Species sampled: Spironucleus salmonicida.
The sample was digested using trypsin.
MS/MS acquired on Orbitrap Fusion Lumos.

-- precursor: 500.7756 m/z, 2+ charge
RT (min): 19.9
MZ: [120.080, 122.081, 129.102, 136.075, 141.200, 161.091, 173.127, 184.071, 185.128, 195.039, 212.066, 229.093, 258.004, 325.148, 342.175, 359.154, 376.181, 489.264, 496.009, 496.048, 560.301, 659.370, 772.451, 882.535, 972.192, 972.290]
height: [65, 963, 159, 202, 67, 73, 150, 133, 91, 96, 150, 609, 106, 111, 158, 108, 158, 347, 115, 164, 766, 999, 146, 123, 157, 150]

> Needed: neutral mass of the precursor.
A neutral mass of 999.537 Da follows from (m/z − 1.00728) × 2.

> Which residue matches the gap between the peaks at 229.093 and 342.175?
Delta = 113.082; match: leucine or isoleucine (L/I) (residue mass 113.084).

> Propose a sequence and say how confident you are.
NNIVALNDK
ID confidence: 99%

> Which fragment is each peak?
y1-H2O = 129.102 | AL internal = 185.128 | b2-NH3 = 212.066 | b2 = 229.093 | b3-NH3 = 325.148 | b3 = 342.175 | y3-NH3 = 359.154 | y3 = 376.181 | y4 = 489.264 | y5 = 560.301 | y6 = 659.370 | y7 = 772.451

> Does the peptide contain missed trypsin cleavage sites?
There are none.

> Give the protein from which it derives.
Outer-arm dynein gamma (SS50377_25678, A0A9P8RWI0), residues 1838 to 1846; it is shared, with other genes numbering 1.